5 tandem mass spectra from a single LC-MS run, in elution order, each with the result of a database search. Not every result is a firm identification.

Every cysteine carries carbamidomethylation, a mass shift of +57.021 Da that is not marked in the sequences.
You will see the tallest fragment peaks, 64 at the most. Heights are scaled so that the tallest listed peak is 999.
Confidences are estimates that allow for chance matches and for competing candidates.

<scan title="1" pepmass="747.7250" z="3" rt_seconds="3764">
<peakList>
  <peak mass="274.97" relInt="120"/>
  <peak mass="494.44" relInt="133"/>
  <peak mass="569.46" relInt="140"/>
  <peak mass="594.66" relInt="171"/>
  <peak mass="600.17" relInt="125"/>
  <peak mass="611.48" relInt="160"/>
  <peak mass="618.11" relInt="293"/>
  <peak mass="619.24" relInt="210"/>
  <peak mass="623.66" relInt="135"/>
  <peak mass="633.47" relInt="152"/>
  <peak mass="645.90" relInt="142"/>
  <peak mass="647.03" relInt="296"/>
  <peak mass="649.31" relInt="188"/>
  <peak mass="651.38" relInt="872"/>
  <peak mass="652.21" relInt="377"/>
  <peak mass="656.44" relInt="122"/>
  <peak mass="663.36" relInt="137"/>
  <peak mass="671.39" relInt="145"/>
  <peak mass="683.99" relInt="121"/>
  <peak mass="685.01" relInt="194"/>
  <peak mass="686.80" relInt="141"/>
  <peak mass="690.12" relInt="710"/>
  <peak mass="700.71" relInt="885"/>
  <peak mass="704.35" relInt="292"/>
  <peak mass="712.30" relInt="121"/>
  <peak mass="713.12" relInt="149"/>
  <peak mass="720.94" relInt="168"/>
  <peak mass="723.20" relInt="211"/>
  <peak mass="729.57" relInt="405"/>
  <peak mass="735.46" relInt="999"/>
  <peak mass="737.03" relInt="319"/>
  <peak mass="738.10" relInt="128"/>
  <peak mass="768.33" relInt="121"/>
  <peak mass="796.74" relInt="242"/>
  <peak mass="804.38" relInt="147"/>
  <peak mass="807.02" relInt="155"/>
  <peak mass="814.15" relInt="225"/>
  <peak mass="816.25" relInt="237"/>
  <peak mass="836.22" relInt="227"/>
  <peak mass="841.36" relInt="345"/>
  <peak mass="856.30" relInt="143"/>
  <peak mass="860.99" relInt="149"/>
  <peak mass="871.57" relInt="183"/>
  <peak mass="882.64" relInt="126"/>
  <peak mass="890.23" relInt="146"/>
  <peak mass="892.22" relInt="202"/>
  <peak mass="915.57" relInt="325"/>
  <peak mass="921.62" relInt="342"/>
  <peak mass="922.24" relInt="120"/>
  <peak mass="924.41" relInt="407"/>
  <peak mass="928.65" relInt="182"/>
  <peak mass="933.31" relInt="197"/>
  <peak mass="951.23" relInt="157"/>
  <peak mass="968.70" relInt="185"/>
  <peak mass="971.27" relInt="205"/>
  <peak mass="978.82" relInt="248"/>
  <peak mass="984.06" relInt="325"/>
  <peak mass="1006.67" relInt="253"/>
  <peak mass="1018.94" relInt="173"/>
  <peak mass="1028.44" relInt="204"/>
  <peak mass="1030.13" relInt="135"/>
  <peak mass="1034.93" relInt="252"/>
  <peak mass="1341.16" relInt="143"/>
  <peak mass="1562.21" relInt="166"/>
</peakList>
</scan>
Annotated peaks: 274.97 -> y2, 600.17 -> b6, 700.71 -> y11++, 768.33 -> y6, 841.36 -> b8, 915.57 -> y7, 921.62 -> y15++, 924.41 -> b16-H2O++, 984.06 -> b17++, 1028.44 -> y8 or y17++
Peptide candidates:
1. GKITTVLQPCDLFYQTTQK (0.90)

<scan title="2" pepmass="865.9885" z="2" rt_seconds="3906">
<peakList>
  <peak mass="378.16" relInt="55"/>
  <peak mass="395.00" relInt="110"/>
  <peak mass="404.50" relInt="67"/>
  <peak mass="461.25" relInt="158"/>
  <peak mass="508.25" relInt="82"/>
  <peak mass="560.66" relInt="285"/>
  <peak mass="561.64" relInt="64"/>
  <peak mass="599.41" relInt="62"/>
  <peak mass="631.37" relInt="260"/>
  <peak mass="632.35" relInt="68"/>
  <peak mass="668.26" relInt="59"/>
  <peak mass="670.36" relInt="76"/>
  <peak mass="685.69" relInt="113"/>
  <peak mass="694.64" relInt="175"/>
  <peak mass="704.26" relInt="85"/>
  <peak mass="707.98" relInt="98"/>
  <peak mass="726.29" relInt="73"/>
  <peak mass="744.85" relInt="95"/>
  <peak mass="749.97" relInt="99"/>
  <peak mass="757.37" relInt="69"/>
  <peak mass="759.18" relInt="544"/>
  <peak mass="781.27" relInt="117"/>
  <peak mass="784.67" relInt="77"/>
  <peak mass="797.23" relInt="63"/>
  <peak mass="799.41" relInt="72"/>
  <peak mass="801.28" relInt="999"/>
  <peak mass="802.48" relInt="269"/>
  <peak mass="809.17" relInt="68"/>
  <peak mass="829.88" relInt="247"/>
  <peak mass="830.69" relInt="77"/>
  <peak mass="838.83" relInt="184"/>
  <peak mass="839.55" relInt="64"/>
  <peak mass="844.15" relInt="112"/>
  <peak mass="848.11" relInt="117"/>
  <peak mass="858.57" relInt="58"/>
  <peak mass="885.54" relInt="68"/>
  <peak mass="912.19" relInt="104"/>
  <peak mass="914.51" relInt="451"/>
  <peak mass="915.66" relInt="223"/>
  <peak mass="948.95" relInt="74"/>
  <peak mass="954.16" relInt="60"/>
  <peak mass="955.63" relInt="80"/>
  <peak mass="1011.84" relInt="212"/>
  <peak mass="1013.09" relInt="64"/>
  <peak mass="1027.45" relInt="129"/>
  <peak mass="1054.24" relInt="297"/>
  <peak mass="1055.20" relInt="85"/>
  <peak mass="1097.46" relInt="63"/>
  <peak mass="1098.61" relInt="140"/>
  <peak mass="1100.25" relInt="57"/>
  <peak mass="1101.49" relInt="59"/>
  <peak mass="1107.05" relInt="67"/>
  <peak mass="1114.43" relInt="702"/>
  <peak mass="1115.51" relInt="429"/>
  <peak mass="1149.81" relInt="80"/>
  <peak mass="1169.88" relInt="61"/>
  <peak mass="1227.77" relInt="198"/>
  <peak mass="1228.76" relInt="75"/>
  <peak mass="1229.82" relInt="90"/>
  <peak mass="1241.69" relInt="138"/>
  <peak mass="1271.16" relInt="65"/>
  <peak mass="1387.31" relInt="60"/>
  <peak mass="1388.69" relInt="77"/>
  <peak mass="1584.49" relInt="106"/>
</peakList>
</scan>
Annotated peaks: 461.25 -> y4, 599.41 -> b5-H2O, 631.37 -> y6, 632.35 -> y6 isotope, 694.64 -> y13++, 704.26 -> b6, 726.29 -> y7-H2O, 749.97 -> y14-H2O++, 759.18 -> y14++, 799.41 -> b7-H2O, 801.28 -> y8, 914.51 -> y9, 915.66 -> y9 isotope, 1027.45 -> y10, 1097.46 -> y11-NH3, 1114.43 -> y11, 1115.51 -> y11 isotope, 1227.77 -> y12, 1228.76 -> y12 isotope
Peptide candidates:
1. TIECISLIGLAVGKEK (0.90)

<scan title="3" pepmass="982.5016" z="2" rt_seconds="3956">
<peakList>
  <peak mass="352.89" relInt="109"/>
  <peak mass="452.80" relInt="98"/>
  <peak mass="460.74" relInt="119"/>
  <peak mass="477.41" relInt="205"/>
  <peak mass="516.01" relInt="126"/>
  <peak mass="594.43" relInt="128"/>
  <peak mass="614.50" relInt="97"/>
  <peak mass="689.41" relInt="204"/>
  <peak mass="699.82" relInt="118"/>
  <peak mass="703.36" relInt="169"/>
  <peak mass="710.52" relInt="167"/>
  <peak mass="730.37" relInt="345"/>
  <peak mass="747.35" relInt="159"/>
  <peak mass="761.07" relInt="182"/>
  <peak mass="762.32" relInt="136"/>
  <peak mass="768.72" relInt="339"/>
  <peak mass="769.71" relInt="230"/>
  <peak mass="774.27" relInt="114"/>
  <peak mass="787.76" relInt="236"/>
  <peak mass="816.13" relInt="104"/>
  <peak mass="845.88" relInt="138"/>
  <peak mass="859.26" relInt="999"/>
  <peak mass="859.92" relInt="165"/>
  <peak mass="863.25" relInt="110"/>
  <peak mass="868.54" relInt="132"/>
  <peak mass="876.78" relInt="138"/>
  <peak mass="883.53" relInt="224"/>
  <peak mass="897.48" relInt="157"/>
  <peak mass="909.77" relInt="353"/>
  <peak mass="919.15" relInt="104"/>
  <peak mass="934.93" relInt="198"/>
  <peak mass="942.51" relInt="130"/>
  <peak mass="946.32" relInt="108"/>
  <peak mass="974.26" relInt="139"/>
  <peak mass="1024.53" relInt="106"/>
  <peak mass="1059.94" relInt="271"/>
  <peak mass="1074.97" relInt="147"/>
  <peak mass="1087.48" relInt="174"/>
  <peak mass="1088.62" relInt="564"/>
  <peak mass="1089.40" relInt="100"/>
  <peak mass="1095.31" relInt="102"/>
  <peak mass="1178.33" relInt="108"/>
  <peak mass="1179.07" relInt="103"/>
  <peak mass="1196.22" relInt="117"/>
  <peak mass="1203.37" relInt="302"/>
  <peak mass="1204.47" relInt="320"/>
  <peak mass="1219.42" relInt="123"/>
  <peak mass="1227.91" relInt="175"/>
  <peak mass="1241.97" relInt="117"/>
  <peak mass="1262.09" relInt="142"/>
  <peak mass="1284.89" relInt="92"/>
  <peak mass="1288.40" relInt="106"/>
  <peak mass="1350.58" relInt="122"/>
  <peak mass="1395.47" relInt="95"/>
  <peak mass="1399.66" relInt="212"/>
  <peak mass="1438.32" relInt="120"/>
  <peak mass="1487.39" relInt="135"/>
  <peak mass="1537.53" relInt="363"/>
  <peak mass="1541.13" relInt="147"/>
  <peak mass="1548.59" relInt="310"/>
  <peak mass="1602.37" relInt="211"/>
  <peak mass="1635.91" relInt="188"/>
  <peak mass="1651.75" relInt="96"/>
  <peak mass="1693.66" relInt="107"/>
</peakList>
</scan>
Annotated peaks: none
Peptide candidates: unknown

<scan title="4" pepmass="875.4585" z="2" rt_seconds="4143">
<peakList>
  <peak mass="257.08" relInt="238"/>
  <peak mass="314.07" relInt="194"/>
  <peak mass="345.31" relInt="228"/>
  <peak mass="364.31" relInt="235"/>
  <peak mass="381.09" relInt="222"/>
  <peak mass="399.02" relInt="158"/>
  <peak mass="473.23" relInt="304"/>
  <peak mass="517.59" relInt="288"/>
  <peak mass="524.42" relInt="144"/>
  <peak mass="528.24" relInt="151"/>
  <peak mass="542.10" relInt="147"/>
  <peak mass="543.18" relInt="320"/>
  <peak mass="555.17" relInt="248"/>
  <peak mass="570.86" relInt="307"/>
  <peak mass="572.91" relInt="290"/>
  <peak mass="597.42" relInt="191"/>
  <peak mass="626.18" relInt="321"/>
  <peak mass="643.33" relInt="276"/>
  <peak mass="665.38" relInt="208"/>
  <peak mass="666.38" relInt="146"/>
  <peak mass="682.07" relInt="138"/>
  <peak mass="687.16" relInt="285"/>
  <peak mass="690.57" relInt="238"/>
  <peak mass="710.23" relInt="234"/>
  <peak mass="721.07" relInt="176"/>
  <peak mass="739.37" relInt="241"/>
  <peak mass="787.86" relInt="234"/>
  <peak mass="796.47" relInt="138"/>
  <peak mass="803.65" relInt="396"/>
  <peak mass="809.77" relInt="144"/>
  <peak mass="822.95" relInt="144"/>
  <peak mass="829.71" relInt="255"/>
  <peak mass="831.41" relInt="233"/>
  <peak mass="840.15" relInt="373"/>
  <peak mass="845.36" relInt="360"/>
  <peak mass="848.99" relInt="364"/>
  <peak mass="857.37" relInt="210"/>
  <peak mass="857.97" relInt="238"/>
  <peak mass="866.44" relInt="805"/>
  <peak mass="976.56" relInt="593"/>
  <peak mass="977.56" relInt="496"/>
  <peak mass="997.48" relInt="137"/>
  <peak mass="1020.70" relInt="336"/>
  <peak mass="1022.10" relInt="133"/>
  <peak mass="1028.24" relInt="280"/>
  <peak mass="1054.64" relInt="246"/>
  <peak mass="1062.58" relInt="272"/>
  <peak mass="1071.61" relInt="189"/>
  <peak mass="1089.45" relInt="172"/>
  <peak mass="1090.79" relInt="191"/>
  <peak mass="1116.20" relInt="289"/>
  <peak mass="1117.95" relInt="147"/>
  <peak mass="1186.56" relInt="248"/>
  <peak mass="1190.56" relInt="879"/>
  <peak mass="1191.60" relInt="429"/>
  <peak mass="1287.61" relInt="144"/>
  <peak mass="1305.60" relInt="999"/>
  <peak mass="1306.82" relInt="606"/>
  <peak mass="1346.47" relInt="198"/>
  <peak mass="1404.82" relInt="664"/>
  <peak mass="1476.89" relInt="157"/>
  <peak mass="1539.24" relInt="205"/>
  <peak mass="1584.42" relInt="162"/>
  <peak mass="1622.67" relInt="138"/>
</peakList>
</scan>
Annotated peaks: 473.23 -> y4, 542.10 -> b6-H2O, 543.18 -> b6-NH3, 643.33 -> b7-H2O, 739.37 -> y13++, 796.47 -> y14++, 840.15 -> y15++, 866.44 -> parent-H2O++, 976.56 -> y8, 1071.61 -> y9-H2O, 1089.45 -> y9, 1190.56 -> y10, 1191.60 -> y10 isotope, 1287.61 -> y11-H2O, 1305.60 -> y11
Peptide candidates:
1. ASNTADTLFQEVLGRK (0.90)

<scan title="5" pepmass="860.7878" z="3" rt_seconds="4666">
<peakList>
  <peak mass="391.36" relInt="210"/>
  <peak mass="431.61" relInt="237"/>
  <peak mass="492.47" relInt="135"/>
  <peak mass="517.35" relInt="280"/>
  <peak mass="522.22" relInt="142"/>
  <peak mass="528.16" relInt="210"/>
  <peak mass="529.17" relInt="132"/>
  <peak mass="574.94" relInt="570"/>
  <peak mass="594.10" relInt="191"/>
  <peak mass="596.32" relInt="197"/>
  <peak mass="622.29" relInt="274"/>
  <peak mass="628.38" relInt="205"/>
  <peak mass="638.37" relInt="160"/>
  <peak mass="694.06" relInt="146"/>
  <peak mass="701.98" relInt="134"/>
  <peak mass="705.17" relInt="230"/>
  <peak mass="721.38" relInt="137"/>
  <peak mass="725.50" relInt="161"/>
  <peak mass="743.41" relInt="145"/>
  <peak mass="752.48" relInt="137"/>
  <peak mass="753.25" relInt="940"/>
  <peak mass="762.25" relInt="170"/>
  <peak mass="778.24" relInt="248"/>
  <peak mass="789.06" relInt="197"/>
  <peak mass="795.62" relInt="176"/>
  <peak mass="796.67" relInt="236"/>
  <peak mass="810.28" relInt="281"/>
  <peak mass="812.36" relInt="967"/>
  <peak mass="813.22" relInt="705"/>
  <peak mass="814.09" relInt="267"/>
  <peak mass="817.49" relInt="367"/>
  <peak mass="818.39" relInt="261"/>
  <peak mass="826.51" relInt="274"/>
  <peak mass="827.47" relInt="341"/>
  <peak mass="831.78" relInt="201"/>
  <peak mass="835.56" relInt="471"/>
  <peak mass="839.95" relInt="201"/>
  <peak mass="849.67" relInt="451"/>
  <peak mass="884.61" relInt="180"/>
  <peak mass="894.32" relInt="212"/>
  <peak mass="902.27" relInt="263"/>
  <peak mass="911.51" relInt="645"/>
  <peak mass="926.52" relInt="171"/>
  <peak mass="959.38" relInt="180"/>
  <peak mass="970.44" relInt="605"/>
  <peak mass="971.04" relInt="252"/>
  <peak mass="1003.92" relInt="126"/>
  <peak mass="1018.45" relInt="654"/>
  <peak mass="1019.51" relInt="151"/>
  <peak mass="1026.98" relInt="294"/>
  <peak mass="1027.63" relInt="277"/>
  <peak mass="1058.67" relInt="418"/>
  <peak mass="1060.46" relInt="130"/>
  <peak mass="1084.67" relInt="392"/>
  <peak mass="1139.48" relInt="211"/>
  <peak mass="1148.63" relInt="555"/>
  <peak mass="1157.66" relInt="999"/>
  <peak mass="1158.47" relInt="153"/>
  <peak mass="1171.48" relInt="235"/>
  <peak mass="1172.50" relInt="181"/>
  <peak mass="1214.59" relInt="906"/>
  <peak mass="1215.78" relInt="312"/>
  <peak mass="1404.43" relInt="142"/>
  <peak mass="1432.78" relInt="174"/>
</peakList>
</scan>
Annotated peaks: none
Peptide candidates: no peptide assigned

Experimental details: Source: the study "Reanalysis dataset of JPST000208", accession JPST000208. Sample species: Homo sapiens. SILAC-labelled cell lysates (SW480 light, SW620 heavy) mixed, digested, separated by strong cation exchange fractionation followed by reversed-phase nanoLC-MS/MS with CID on an LTQ Orbitrap Velos. Sample details: material: cultured cells; health: colorectal cancer; mixed cell lines: SW480 (non-metastatic) and SW620 (metastatic). Enzyme: trypsin. Mass spectrometer used: LTQ Orbitrap Velos. Fragment masses are of low resolution, good to about 0.5 m/z.